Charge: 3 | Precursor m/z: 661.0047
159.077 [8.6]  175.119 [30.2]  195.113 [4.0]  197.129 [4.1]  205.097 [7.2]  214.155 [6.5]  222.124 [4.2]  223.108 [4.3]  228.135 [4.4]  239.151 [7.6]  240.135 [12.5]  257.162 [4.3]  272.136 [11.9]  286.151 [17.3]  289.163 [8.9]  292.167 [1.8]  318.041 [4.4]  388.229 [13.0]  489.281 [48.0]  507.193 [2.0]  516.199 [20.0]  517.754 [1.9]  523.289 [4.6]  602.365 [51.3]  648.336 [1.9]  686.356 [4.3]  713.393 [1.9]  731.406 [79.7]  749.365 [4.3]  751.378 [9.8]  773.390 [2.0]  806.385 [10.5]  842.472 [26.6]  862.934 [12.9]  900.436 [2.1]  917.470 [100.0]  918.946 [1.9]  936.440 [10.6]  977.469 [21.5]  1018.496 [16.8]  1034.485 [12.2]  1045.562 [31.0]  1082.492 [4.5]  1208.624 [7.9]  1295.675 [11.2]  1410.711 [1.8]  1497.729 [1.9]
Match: KQLNSDSYKE[Carbamidomethyl]ELTVNR
Probability: 90%
Monoisotopic mass: 1979.9912 Da; Precursor error: +0.5 ppm; Matched intensity: 73%; Bond coverage: 14 of 15; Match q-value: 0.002
Annotated peaks: {"y1": 175.12, "int LN": 228.14, "b2-H2O": 239.15, "b2-NH3": 240.14, "b2": 257.16, "y2-NH3": 272.14, "y2": 289.16, "int YK": 292.17, "y3": 388.23, "y4": 489.28, "y8 2+": 523.29, "y5": 602.37, "y10 2+": 648.34, "b6": 686.36, "y6-H2O": 713.39, "y6": 731.41, "y12 2+": 749.37, "b7": 773.39, "y13 2+": 806.39, "y14 2+": 862.93, "y7-NH3": 900.44, "y7": 917.47, "b8": 936.44, "y8": 1045.56, "y9": 1208.62, "y10": 1295.68, "y11": 1410.71, "y12": 1497.73}

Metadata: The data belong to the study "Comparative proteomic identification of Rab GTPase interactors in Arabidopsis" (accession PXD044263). Source species: Arabidopsis thaliana. Experimental condition: strain: Col-0; material: roots; treatment: naphthyl acetic acid; dose: 5 µM; time: 3 days after treatment (17 days growth); medium: 0.3x Murashige and Skoog, 1% sucrose, liquid; extract: anti-GFP co-immunoprecipitation of crosslinked microsomes. Proteolysis was carried out with trypsin. Analysis was carried out on Q Exactive.